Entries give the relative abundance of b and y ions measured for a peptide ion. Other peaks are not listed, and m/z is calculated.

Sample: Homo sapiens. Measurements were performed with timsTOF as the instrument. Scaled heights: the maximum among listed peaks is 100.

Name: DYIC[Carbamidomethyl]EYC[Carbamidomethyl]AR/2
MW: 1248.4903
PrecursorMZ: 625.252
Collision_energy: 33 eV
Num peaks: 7
279.098 42 b2
392.182 26 b3
406.187 25 y3
569.250 62 y4
698.293 55 y5
858.323 100 y6
971.407 48 y7

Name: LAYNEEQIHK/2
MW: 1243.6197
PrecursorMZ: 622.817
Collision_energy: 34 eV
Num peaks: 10
284.172 89 y2
397.256 96 y3
462.235 100 b4
525.314 79 y4
591.277 43 b5
654.357 44 y5
783.400 33 y6
897.442 56 y7
1060.506 49 y8
1131.543 54 y9

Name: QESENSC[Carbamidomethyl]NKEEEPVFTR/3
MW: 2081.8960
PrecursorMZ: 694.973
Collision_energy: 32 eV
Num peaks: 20
310.182 85 y5^2
345.140 18 b3
423.235 15 y3
522.303 70 y4
619.356 100 y5
624.815 64 y10^2
704.830 48 y11^2
732.781 64 b12^2
748.346 36 y12^2
748.399 47 y6
805.367 52 y13^2
830.841 44 b14^2
869.889 60 y14^2
877.441 59 y7
913.405 55 y15^2
954.899 63 b16^2
977.926 57 y16^2
1006.484 27 y8
1134.579 31 y9
1248.622 27 y10

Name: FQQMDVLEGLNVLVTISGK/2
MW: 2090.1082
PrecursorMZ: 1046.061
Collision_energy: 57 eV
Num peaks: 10
291.166 38 y3
404.193 75 b3
404.250 95 y4
604.366 40 y6
650.260 33 b5
717.451 40 y7
749.329 100 b6
816.519 68 y8
1100.667 51 y11
1441.862 40 y14

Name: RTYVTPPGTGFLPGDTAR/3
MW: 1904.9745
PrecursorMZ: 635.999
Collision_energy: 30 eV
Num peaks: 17
175.119 60 y1
308.656 86 y6^2
515.769 27 b10^2
519.252 36 y5
520.288 74 b4
589.304 58 b11^2
594.804 47 y12^2
616.305 100 y6
621.336 66 b5
643.330 89 y13^2
645.846 59 b12^2
729.389 24 y7
876.457 65 y8
933.479 24 y9
973.510 28 b9
1030.532 40 b10
1177.600 46 b11

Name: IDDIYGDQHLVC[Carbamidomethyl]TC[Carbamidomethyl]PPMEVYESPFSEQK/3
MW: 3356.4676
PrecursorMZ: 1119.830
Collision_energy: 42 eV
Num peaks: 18
344.145 27 b3
404.214 37 y3
457.229 29 b4
620.293 5 b5
635.309 100 b11^2
677.314 16 b6
735.367 36 y6
765.848 24 b13^2
822.399 55 y7
834.385 91 y14^2
845.864 58 b14^2
920.400 33 b8
1044.939 13 y17^2
1072.958 27 b18^2
1114.505 25 y9
1122.492 48 b19^2
1268.545 38 b21^2
1342.616 15 y11

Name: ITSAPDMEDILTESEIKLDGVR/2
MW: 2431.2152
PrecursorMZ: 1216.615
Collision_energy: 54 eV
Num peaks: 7
331.209 100 y3
687.415 98 y6
716.328 98 b7
800.499 93 y7
845.371 70 b8
960.398 81 b9
1073.482 81 b10

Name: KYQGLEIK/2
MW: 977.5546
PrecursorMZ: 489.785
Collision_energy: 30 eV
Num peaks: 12
260.197 37 y2
292.166 32 b2
389.239 41 y3
420.224 33 b3
477.246 28 b4
502.324 43 y4
559.345 100 y5
590.330 26 b5
687.404 38 y6
719.372 87 b6
832.456 19 b7
850.467 80 y7